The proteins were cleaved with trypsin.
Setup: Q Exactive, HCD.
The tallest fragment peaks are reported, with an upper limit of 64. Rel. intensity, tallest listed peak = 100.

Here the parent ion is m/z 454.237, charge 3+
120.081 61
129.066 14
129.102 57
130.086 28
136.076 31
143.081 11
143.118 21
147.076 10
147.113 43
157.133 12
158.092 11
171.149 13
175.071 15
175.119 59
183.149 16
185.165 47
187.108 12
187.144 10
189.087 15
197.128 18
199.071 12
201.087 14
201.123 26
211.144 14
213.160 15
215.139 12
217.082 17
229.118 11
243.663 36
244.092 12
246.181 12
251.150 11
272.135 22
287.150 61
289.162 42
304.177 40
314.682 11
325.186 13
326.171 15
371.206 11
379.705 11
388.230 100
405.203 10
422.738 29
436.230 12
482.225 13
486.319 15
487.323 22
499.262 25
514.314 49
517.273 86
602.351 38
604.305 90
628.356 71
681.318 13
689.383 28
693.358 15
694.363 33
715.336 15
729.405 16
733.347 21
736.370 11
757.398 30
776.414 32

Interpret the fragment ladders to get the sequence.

Precursor (3+) at m/z 454.237: neutral mass 1359.689 Da.

The y ladder begins at 19.018 (water plus a proton) and is read from the C-terminus:
y1 175.119: +156.101 = R
y2 289.162: +114.043 = N
y3 388.230: +99.068 = V
y4 517.273: +129.043 = E
y5 604.305: +87.032 = S
y6 733.347: +129.042 = E
Mass difference, last y ion to MH+: 627.35 = a gap, not read here

b ions in order from the N-terminus, measured from a proton (1.007):
b2 304.177: +303.170 = a gap consistent with F + R
b4 514.314: +210.137 = a gap consistent with L/I + P
b5 628.356: +114.042 = N
b6 757.398: +129.042 = E

That gives {303.170}{210.137}NESEVNR; these steps do not settle the rest.

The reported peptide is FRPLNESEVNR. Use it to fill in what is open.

303.170: FR, 303.170 by calculation
210.137: PL, 210.137 by calculation
Its calculated mass is 1359.690 Da, and the precursor gives 1359.689.

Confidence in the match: 99%
Marked peaks:
- y3, 388.230
- y5, 604.305
- y4, 517.273
- b5, 628.356
- immonium F, 120.081
- b2-NH3, 287.150
- y1, 175.119
- b4, 514.314
- y2, 289.162
- b2, 304.177
- b6, 757.398
- int EV-CO, 201.123
- y4-H2O, 499.262
- y2-NH3, 272.135
- y6, 733.347
- int ES, 217.082
- int PL-CO, 183.149
- a6, 729.405
- a4, 486.319
- int ES-CO, 189.087
- y6-H2O, 715.336
- int PL, 211.144
- int PLN, 325.186
- int ES-H2O, 199.071
- int NE, 244.092
- int EV, 229.118
- b5++, 314.682
- y3-NH3, 371.206
- y1-NH3, 158.092